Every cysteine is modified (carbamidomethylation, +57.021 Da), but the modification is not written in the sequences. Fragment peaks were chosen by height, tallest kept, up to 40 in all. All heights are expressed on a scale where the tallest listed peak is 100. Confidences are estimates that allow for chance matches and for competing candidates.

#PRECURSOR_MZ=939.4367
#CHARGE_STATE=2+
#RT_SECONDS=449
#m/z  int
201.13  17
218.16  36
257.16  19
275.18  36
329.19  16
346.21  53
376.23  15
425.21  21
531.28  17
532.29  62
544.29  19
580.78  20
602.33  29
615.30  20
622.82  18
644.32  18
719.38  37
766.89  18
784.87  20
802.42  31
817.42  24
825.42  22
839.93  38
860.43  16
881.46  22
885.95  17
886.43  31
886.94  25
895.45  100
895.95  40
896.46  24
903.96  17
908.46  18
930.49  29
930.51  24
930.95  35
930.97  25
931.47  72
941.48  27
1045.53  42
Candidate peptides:
1. TQTDRTNIDNSTGQAGQA, probability 90%
Calculated mass: 1876.8511 Da
Bonds covered: 9 of 17
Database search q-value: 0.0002
Species: Saccharomyces cerevisiae
Ions assigned: y2-NH3+ at 201.13; y2+ at 218.16; y3-H2O+ at 257.16; y3+ at 275.18; y4-NH3+ at 329.19; y4+ at 346.21; y6+ at 531.28; b5+ at 602.33; y7-NH3+ at 615.30; y8+ at 719.38; b14++ at 766.89; b15++ at 802.42; b7+ at 817.42; b8+ at 930.51; b9+ at 1045.53

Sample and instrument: The material is from Saccharomyces cerevisiae. Digestion of the proteins employed trypsin. Low-resolution MS/MS; allow 0.5 m/z on fragment masses.